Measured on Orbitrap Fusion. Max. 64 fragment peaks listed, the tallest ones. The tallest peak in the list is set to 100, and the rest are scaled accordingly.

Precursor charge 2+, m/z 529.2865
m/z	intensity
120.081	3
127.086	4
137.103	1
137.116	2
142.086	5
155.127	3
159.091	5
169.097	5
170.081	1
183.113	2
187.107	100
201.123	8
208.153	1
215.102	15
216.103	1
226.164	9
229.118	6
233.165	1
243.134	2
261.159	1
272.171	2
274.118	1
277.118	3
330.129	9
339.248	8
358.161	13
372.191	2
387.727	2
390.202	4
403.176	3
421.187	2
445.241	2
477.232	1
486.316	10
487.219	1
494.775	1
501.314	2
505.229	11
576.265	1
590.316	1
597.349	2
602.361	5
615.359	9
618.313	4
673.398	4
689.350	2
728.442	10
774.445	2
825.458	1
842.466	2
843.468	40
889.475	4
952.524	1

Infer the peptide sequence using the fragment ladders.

Neutral precursor mass: 1056.558 Da, from m/z 529.2865 at charge 2+.

y-ion ladder, read starting at the C-terminus, from H2O plus a proton (19.018):
y1 155.127: +136.109 = K(+8.01)
y2 226.164: +71.037 = A
y3 339.248: +113.084 = L/I
y4 486.316: +147.068 = F
y5 615.359: +129.043 = E
y6 728.442: +113.083 = L/I
y7 843.468: +115.026 = D
Last y -> MH+ (whole peptide): 214.10 = a mass that would fit D + V

b series, N-terminal residue first, counted from a proton (1.007):
b2 215.102: +214.095 = a mass that would fit D + V
b3 330.129: +115.027 = D

Combined: <214.095>DLEFLAK(+8.01). These steps give only the mass of each gap. Mass does not tell L from I, so L stands for either.

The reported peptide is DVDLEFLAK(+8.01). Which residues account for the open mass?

The gap of 214.095 is DV, calculated 214.095.
The whole peptide comes to 1056.558 Da, against 1056.558 measured.

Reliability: very high, 99%
Fragment annotation:
m/z 120.08: imm F
m/z 137.12: y1-H2O
m/z 155.13: y1
m/z 187.11: a2
m/z 201.12: internal DL-CO
m/z 208.15: y2-H2O
m/z 215.10: b2
m/z 216.10: b2 isotope
m/z 226.16: y2
m/z 229.12: internal DL
m/z 233.17: internal FL-CO
m/z 243.13: internal LE
m/z 261.16: internal FL
m/z 277.12: internal EF
m/z 330.13: b3
m/z 339.25: y3
m/z 358.16: internal DLE
m/z 372.19: internal LEF-H2O
m/z 390.20: internal LEF
m/z 486.32: y4
m/z 505.23: internal DLEF
m/z 597.35: y5-H2O
m/z 615.36: y5
m/z 728.44: y6
m/z 825.46: y7-H2O
m/z 843.47: y7